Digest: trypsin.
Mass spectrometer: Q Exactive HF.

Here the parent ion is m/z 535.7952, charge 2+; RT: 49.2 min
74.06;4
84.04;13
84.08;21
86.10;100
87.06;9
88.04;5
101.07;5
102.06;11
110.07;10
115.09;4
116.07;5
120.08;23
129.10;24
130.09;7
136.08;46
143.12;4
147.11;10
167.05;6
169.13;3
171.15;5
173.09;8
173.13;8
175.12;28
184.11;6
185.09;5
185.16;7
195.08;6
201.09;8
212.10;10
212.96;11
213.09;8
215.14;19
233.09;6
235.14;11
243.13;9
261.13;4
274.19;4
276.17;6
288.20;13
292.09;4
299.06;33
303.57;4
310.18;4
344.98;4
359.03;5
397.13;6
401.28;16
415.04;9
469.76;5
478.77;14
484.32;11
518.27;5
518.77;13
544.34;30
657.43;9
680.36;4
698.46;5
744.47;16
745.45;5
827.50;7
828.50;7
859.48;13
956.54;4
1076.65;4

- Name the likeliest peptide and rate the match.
  NPDSLE[Methyl]LIR
Match confidence: 90%
Also possible: none in contention

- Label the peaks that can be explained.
  86.10	imm L/I
544.34	y4
175.12	y1
401.28	y3
744.47	y6
478.77	y8^2+
859.48	y7
288.20	y2
212.10	b2
87.06	a1
657.43	y5
184.11	a2
397.13	b4-17
195.08	b2-17
469.76	y8-18^2+
88.04	imm D
956.54	y8

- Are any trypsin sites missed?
  No missed cleavages.